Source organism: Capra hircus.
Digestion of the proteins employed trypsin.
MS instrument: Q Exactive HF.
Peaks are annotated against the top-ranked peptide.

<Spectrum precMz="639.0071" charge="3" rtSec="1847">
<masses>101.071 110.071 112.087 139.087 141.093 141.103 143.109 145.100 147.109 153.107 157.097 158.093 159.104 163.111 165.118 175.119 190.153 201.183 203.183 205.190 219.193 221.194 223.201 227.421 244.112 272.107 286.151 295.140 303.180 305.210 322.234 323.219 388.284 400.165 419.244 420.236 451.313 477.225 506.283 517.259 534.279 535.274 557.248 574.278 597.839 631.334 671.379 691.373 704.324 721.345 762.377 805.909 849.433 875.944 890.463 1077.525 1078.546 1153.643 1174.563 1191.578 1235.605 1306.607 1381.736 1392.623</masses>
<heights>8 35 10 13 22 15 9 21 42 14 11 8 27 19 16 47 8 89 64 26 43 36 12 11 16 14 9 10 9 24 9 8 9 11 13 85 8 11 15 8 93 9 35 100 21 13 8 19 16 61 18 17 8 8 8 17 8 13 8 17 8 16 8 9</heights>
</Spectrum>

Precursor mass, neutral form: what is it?
The expression (m/z − 1.00728) × 3 evaluates to 1913.999 Da.

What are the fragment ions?
175.119 [y1 +R], 303.180 [y2 +Q], 477.225 [y3 +C[+71.0371]], 574.278 [y4 +P], 721.345 [y5 +F], 1153.643 [y6 +K[+304.2054]], 1381.736 [y8 +PM], 691.373 [y8 2+], 420.236 [b1 +[+304.2054]-D], 534.279 [b2 +N], 631.334 [b3 +P], 762.377 [b4 +M], 597.839 [b5 2+ +K[+304.2054]], 671.379 [b6 2+ +F], 158.093 [y1-NH3], 286.151 [y2-NH3], 557.248 [y4-NH3], 704.324 [y5-NH3], 517.259 [b2-NH3], 506.283 [a2], 244.112 [PC[+71.0371]-CO internal], 272.107 [PC[+71.0371] internal], 400.165 [PC[+71.0371]Q internal], 101.071 [imm. Q], 112.087 [imm. R-NH3]

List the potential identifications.
* [+304.2054]-DNPMK[+304.2054]FPC[+71.0371]QR	0.90

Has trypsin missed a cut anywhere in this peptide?
1 skipped, after K5.

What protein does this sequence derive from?
Complement C3 (C3, Q2UVX4, Bos taurus), residues 698 to 707 (not unique: other genes encoding it, 11).